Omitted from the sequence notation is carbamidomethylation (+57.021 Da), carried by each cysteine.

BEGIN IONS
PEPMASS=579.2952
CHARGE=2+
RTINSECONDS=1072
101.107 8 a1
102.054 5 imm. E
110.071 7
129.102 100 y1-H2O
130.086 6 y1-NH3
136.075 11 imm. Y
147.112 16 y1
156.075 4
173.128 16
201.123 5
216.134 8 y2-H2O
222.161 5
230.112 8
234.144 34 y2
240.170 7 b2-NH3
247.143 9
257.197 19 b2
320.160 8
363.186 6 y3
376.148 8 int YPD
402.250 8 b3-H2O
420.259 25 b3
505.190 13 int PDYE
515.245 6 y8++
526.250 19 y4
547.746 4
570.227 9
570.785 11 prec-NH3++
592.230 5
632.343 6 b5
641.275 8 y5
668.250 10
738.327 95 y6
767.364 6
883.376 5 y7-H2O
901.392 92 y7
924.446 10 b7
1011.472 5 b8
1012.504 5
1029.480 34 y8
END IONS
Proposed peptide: KKYPDYESK
Est. probability: 99%
Chemical formula: C53H80N12O17 | Matched intensity: 85% | Bond coverage: 8 of 8 | Source protein: Hypoxia up-regulated protein 1 (HYOU1, Q9Y4L1) | Organism: Homo sapiens | Residues the ladder does not order: none

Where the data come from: The sample was sourced from Homo sapiens. Peptides were fragmented with HCD.